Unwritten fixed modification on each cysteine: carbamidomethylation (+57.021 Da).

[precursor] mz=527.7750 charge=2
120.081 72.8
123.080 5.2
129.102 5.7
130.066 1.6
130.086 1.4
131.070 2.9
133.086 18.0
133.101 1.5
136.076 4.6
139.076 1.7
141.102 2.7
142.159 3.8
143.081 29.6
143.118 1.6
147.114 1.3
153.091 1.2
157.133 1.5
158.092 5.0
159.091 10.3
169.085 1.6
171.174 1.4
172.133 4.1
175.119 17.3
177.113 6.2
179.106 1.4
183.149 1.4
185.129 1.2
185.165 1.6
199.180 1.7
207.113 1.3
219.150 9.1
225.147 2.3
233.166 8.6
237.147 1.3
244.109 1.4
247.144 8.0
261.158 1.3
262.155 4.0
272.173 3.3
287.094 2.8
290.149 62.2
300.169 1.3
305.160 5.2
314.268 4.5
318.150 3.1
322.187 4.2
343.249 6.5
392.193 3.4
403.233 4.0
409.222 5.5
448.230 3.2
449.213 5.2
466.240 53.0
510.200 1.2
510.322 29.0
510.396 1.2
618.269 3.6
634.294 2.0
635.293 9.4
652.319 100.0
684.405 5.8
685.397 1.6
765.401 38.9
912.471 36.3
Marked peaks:
120.081 → imm. F
143.081 → b1
158.092 → y1-NH3
159.091 → imm. W
175.119 → y1
233.166 → FL-CO internal
244.109 → WG internal
261.158 → FL internal
262.155 → a2
272.173 → LW-CO internal
290.149 → b2
300.169 → LW internal
305.160 → y2-NH3
318.150 → y5-NH3²⁺
322.187 → y2
392.193 → y3-NH3
403.233 → b3
409.222 → y3
448.230 → y4-H2O
449.213 → y4-NH3
466.240 → y4
635.293 → y5-NH3
652.319 → y5
765.401 → y6
912.471 → y7
Best match: [Carbamyl]-VFLWGSFR
Confidence: 99%
Molecular formula: C52H71N13O11 | Calculated mass: 1053.5396 Da | Error: -3.9 ppm | Matched intensity: 76% | Backbone bonds with an ion: 7 of 7 | Measured neutral mass: 1053.535 Da | Residues whose order the peaks leave open: none

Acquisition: The sample under study is from Homo sapiens. Recorded for this sample: run type: fraction series; strain: HEK293; material: cells; dose: 250 µg peptide; fraction: 05. For digestion, trypsin was used. Fragmentation type: HCD.